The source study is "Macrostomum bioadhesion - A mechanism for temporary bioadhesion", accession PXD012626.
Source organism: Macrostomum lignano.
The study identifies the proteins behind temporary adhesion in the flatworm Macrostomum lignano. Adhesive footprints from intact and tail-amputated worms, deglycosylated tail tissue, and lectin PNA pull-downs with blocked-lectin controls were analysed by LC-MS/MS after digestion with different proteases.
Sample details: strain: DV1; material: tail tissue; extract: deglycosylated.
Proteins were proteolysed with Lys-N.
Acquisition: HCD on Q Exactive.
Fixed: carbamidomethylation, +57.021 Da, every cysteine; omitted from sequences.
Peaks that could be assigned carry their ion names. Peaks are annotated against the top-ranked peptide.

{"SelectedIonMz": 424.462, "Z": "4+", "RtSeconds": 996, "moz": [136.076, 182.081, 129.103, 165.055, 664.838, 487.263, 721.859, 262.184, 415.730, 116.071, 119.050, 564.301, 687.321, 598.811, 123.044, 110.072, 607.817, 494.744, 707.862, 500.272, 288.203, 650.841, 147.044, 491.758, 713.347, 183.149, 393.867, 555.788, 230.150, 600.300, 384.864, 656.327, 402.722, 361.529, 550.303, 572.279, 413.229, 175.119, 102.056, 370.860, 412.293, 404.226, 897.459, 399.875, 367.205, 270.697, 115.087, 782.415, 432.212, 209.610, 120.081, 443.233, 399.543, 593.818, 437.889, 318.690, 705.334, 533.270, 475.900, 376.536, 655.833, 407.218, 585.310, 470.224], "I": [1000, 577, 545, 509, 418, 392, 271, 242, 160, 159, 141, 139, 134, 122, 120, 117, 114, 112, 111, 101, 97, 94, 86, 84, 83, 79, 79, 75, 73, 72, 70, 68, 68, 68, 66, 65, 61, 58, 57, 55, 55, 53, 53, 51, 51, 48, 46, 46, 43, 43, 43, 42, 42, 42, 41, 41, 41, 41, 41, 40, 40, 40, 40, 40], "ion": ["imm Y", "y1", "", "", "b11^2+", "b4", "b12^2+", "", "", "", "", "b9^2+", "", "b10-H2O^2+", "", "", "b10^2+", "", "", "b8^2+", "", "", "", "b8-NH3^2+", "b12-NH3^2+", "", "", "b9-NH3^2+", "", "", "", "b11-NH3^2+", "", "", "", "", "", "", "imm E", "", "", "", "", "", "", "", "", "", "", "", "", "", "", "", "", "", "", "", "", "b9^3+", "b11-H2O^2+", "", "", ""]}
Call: KDRSERLNQSNNAY
Estimated probability: 99%
Modified residues: none; Formula: C68H111N25O26; Monoisotopic mass: 1693.8132 Da; Share of listed intensity explained: 45%; Bonds covered: 7 of 13; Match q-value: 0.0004; Measured neutral mass: 1693.819 Da; Order taken from the database: K1-S4, E5-N8